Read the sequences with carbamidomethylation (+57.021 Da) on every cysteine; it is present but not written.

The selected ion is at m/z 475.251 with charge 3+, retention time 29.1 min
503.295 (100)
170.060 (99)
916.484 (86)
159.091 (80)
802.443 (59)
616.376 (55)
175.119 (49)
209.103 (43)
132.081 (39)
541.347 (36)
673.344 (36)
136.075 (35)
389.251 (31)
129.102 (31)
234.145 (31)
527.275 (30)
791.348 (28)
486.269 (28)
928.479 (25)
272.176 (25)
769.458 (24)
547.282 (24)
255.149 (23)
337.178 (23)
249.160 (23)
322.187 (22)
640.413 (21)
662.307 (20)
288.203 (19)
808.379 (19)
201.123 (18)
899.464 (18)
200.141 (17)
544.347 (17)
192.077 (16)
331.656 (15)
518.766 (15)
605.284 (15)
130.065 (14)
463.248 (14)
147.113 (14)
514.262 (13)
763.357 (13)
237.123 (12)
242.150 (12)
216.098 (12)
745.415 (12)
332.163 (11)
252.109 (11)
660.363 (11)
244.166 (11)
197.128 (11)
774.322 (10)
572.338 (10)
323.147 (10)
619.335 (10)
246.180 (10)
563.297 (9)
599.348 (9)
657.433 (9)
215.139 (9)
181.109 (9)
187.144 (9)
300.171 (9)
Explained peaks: y1 +R = 175.119; y2 +L = 288.203; y3 +T = 389.251; y4 +N = 503.295; y5 +I = 616.376; y6 +E = 745.415; y7 +G = 802.443; y8 +N = 916.484; y9++ +H = 527.275; y11++ +LA = 619.335; b2 +WL = 300.171; b7 = 808.379; y4-NH3 = 486.269; y5-NH3 = 599.348; y8-NH3 = 899.464; y9-NH3++ = 518.766; b5-NH3 = 605.284; b6-NH3 = 662.307; b6-NH3++ = 331.656; b7-NH3 = 791.348; a2 = 272.176; internal AH-CO = 181.109; internal TL-CO = 187.144; internal TL-H2O = 197.128; internal AH = 209.103; internal TL = 215.139; internal NT = 216.098; internal HN = 252.109; internal LAH = 322.187; internal AHN = 323.147; immonium W = 159.091
Candidates:
1. WLAHNGEINTLR (confidence 0.99)
Mods: none
Theoretical neutral mass: 1422.7368 Da
Cleavages seen: 11 of 11
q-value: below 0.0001
Protein: Glutamate synthase [NADH] (GLT1, Q12680)
Species: Saccharomyces cerevisiae
Residues the ladder does not order: none

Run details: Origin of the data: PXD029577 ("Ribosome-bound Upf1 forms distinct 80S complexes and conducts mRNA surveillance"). The sample was sourced from Saccharomyces cerevisiae. Conditions of this sample: method: Orbitrap Fusion Lumos, C-terminal FLAG tag dataset. Protein cleavage by trypsin.